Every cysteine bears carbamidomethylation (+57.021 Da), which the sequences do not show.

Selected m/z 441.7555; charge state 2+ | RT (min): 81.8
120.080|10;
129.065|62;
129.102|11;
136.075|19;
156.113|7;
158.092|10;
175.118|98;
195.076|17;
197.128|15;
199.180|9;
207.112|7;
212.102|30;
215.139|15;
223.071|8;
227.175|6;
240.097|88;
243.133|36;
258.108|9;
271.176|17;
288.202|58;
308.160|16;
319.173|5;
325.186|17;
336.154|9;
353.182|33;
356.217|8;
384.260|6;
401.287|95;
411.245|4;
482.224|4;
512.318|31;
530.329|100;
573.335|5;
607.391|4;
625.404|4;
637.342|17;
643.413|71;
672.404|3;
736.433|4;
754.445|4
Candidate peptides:
  [-17.0265]-QQLELIR (prob. 0.99)
PTMs: cyclisation to pyroglutamate on the N-terminus; Chemical formula: C39H67N11O12; Calculated mass: 881.4971 Da; Precursor error: -0.7 ppm; Cleavages seen: 5 of 6; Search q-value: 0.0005
What each peak is: 158.092: y1-NH3, 175.118: y1, 199.180: internal LI-CO, 212.102: a2, 215.139: internal LE-CO, 223.071: b2-NH3, 227.175: internal LI, 240.097: b2, 243.133: internal LE, 271.176: y2-NH3, 288.202: y2, 325.186: a3, 336.154: b3-NH3, 353.182: b3, 356.217: internal LEL, 384.260: y3-NH3, 401.287: y3, 482.224: b4, 512.318: y4-H2O, 530.329: y4, 625.404: y5-H2O, 643.413: y5, 754.445: y6-NH3

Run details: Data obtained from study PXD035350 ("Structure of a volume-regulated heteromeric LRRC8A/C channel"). Species listed for the study: Homo sapiens and Mus musculus. Protease for the digest: trypsin. Instrument used: Orbitrap Exploris 480.